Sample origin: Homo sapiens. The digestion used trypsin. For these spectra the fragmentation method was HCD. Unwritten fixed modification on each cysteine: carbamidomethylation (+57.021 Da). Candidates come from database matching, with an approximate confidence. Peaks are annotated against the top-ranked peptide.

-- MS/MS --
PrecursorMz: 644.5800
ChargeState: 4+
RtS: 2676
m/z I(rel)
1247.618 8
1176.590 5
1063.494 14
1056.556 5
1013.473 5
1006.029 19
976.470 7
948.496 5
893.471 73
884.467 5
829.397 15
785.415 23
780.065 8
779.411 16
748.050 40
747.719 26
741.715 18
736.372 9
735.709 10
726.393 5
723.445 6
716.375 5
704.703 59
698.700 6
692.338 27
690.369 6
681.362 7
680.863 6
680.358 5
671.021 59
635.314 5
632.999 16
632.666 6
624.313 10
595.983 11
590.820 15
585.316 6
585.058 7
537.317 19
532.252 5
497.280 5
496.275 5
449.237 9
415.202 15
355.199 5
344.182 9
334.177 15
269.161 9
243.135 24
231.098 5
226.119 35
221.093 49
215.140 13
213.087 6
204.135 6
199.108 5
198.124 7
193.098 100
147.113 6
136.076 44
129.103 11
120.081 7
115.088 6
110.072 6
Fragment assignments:
- 110.072: imm(H)
- 120.081: imm(F)
- 129.103: y1-H2O
- 136.076: imm(Y)
- 147.113: y1
- 193.098: a2
- 198.124: internal-PQ-CO
- 199.108: internal-TP
- 204.135: y2
- 213.087: internal-ET-H2O
- 215.140: internal-LE-CO
- 221.093: b2
- 226.119: internal-PQ
- 231.098: internal-ET
- 243.135: internal-LE
- 334.177: b3
- 344.182: internal-LET
- 355.199: internal-PEK
- 415.202: y8++
- 449.237: y5
- 532.252: y10++
- 595.983: y17+++
- 624.313: y12++
- 635.314: y6
- 671.021: y19+++
- 680.863: y13++
- 681.362: y13++ iso1
- 692.338: y7
- 704.703: y20+++
- 716.375: y14++
- 747.719: y21+++
- 748.050: y21+++ iso1
- 785.415: y22+++
- 829.397: y8
- 884.467: y17-H2O++
- 893.471: y17++
- 948.496: y18-H2O++
- 976.470: y9
- 1006.029: y19++
- 1056.556: y20++
- 1063.494: y10
- 1176.590: y11
- 1247.618: y12
First choice: GYLETPQPEKALALSFHGWSGTGK isolated at M+1
Reliability: 90%
Modified residues: none | Monoisotopic mass: 2573.2914 Da | Matched intensity: 81% | Protein match: Torsin-3A (TOR3A, Q9H497) | Residues: 150-173 | Precursor neutral mass: 2574.291 Da (M+1 peak)